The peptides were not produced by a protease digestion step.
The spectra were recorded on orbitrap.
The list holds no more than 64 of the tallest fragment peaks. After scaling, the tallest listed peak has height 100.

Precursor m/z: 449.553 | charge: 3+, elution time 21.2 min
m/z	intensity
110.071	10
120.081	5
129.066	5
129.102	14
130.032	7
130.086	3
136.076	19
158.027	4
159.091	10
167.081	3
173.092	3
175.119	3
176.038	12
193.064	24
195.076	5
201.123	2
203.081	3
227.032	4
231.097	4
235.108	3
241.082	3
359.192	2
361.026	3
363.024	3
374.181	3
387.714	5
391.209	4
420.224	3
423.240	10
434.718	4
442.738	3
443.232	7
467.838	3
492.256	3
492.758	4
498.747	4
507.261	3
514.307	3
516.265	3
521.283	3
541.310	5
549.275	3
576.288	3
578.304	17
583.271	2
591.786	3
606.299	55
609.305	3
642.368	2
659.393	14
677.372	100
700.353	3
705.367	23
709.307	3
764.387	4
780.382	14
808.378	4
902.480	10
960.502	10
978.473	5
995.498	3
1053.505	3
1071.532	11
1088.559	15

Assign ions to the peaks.
mz,ion
1088.559,y8
1071.532,y8-NH3
423.240,y6++
159.091,imm(W)
960.502,y7
498.747,b8-NH3++
231.097,a2
995.498,b8-H2O
241.082,b2-H2O
507.261,b8++
700.353,y5-NH3
609.305,y9++
359.192,y5++

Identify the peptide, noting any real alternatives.
EEQDKARREW - 0.99
Likely co-fragmented peptide: YARASGVCA/2 at m/z 449.22, with y2 193.064, b2 235.108, b3 391.209, b5 549.275, b6 606.299, b7 705.367, b8 808.378